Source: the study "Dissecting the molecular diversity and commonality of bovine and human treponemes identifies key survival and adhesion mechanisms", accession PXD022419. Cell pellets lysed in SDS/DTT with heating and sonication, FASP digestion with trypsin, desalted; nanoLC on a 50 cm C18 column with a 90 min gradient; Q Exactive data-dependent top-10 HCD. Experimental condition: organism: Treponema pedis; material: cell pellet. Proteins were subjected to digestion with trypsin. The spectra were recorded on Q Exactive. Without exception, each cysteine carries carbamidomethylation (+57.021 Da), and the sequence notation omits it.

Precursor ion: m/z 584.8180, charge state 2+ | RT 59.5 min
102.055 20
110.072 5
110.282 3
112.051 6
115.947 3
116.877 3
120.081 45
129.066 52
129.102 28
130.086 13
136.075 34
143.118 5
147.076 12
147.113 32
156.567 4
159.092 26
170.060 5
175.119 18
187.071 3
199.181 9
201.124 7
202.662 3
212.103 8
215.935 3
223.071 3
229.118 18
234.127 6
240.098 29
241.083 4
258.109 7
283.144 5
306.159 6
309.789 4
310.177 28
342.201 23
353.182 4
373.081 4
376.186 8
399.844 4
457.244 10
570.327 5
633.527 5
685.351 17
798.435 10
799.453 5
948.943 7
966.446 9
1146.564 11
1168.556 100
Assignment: EQIIDLFYK
Chance of being right: 0.99
Modified residues: none; Molecular formula: C56H85N11O16; Calculated mass: 1167.6176 Da; Precursor mass error: +3.3 ppm; Intensity explained: 47%; Measured neutral mass: 1167.621 Da; Order taken from the database: E1-Q2
Fragment matches:
immonium F: 120.08
immonium Y: 136.08
y1: 147.11
b2-H2O: 240.10
y1-H2O: 129.10
y2: 310.18
internal IID: 342.20
a1: 102.06
y5: 685.35
y1-NH3: 130.09
y3: 457.24
y6: 798.44
internal DLF: 376.19
b2: 258.11
y4: 570.33
b3-H2O: 353.18
b2-NH3: 241.08